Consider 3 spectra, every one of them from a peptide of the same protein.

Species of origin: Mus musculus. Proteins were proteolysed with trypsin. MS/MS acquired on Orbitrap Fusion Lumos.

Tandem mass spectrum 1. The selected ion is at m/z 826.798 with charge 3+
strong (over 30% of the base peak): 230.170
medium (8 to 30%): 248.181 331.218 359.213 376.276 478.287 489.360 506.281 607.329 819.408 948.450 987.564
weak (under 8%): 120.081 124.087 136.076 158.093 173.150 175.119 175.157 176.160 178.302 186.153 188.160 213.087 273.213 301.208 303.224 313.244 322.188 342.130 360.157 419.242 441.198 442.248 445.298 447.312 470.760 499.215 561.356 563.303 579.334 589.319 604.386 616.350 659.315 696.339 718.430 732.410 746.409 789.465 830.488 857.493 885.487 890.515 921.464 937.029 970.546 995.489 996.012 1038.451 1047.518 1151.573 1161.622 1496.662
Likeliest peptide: [+229.1629]-EFTPDEVSK[+229.1629]PTANDIK[+229.1629]
Confidence: 0.99
Ion assignments: 376.276 (y1), 489.360 (y2), 604.386 (y3), 718.430 (y4), 789.465 (y5), 890.515 (y6), 987.564 (y7), 830.488 (y11^2), 359.213 (b1), 506.281 (b2), 607.329 (b3), 819.408 (b5), 948.450 (b6), 1047.518 (b7), 746.409 (b9^2), 970.546 (y7-17), 589.319 (b3-18), 331.218 (a1), 478.287 (a2), 579.334 (a3), 213.087 (PD internal), 342.130 (PDE internal), 441.198 (PDEV internal), 445.298 (SK[+229.1629] internal), 499.215 (PTAND internal), 885.487 (PDEVSK[+229.1629] internal), 120.081 (imm(F)), 230.170 (whole tag)

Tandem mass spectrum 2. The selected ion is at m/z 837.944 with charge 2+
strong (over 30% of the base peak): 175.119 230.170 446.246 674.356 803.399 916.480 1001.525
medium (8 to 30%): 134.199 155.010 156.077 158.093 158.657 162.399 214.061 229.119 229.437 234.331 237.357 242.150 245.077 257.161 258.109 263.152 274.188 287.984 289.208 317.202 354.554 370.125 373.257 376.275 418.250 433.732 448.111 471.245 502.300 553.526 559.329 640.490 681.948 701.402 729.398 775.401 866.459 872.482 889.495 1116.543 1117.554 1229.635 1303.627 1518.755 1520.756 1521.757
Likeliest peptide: [+229.1629]-SELDELQEEVVR
Confidence: 0.99
Ion assignments: 175.119 (y1), 274.188 (y2), 373.257 (y3), 502.300 (y4), 872.482 (y7), 1001.525 (y8), 1116.543 (y9), 1229.635 (y10), 317.202 (b1), 446.246 (b2), 559.329 (b3), 674.356 (b4), 803.399 (b5), 916.480 (b6), 158.093 (y1-17), 257.161 (y2-17), 289.208 (a1), 418.250 (a2), 775.401 (a5), 229.119 (LD internal), 242.150 (LQ internal), 245.077 (DE internal), 258.109 (QE internal), 471.245 (LDEL internal), 230.170 (whole tag), 1117.554 (y9+i)

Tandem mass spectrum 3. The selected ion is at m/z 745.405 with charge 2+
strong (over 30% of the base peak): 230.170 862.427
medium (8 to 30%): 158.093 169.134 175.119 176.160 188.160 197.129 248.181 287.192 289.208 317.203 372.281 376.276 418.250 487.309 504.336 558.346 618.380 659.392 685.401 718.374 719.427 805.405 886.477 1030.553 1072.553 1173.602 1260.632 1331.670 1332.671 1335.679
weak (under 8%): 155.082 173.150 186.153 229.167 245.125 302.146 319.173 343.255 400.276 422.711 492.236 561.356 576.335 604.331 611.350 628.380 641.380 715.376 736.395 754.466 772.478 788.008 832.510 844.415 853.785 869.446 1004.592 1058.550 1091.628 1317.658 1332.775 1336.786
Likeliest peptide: [+229.1629]-STWNSGPVLGSR
Confidence: 0.99
Ion assignments: 175.119 (y1), 319.173 (y3), 628.380 (y6), 685.401 (y7), 886.477 (y9), 1072.553 (y10), 1173.602 (y11), 317.203 (b1), 418.250 (b2), 604.331 (b3), 718.374 (b4), 805.405 (b5), 862.427 (b6), 1058.550 (b8), 158.093 (y1-17), 245.125 (y2-17), 302.146 (y3-17), 611.350 (y6-17), 869.446 (y9-17), 844.415 (b6-18), 289.208 (a1), 576.335 (a3), 1030.553 (a8), 736.395 (precursor-18^2), 230.170 (whole tag)

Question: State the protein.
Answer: Ubiquitin carboxyl-terminal hydrolase 54 (Usp54, Q8BL06).